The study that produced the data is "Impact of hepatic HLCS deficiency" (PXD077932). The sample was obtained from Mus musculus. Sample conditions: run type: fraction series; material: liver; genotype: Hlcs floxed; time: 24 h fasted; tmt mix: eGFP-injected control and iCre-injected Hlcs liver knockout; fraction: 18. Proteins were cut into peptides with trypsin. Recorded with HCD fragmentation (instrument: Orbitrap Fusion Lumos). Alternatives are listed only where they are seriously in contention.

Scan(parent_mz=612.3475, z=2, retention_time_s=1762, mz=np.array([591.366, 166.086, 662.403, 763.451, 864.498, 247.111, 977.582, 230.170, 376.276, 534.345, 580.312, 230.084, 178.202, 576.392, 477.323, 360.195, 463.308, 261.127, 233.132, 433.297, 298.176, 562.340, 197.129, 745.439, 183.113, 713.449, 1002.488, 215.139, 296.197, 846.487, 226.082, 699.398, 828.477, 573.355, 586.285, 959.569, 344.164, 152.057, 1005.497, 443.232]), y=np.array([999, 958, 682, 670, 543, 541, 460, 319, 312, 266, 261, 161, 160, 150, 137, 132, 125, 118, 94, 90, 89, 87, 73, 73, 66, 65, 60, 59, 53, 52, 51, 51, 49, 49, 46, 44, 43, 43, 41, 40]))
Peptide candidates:
* VM[Oxidation]LTTAGGTK[TMT6plex] (firm)
Formula: C49[13C]4H95N12[15N]O17S; Theoretical neutral mass: 1222.6794 Da; Error: +0.8 ppm; Intensity explained: 70%; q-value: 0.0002; Source protein: Unconventional myosin-VI (Myo6, Q64331); Location: 394-403; Organism: Mus musculus; Observed mass: 1222.680 Da; Order taken from the database: V1-M2
Peaks accounted for: 183.113 is b2-CH4SO, 197.129 is int(LT-H2O), 215.139 is int(LT), 230.170 is tag ion, 233.132 is int(M[Oxidation]L-CO), 247.111 is b2, 261.127 is int(M[Oxidation]L), 296.197 is b3-CH4SO, 360.195 is b3, 376.276 is y1, 443.232 is b4-H2O, 477.323 is y2, 534.345 is y3, 573.355 is y4-H2O, 591.366 is y4, 662.403 is y5, 745.439 is y6-H2O, 763.451 is y6, 846.487 is y7-H2O, 864.498 is y7, 959.569 is y8-H2O, 977.582 is y8